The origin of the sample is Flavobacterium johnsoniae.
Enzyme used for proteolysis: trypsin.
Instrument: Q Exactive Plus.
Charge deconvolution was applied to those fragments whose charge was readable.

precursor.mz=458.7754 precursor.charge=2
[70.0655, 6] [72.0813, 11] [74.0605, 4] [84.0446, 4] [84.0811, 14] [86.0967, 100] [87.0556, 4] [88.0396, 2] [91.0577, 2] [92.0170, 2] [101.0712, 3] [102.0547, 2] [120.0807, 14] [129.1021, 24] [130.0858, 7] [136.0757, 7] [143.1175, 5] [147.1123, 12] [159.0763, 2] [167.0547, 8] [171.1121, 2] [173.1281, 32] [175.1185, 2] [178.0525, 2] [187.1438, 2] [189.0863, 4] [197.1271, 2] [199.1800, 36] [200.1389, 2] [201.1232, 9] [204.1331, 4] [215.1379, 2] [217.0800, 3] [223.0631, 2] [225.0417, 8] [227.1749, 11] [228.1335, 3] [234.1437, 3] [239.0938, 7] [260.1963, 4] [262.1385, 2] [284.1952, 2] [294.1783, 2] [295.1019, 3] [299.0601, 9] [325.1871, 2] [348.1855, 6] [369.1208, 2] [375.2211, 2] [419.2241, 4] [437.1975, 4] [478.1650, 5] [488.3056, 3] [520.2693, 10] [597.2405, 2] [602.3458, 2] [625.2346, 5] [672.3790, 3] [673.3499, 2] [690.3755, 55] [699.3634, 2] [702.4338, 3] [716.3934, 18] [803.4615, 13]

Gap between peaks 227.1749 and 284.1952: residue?
The two peaks differ by 57.0203; this matches glycine (G), residue mass 57.0215.

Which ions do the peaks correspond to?
ion	m/z
y1 +K	147.1123
y2 +S	234.1437
y3 +N	348.1855
y4 +A	419.2241
y5 +T	520.2693
y7 +GL	690.3755
y8 +L	803.4615
b2 +IL	227.1749
b3 +G	284.1952
y1-H2O	129.1021
y1-NH3	130.0858
y7-NH3	673.3499
a2	199.1800
internal-LG-CO	143.1175
internal-LG	171.1121
internal-LT-CO	187.1438
internal-LT-H2O	197.1271
internal-LT	215.1379
imm(T)	74.0605
imm(K-NH3)	84.0811
imm(L/I)	86.0967
imm(N)	87.0556

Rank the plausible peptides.
1. ILGLTANSK, confident

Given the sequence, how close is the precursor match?
The error is -2.9 ppm, given a calculated m/z of 458.7767.

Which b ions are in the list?
b2 and b3.

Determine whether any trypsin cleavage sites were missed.
Missed cleavages: none.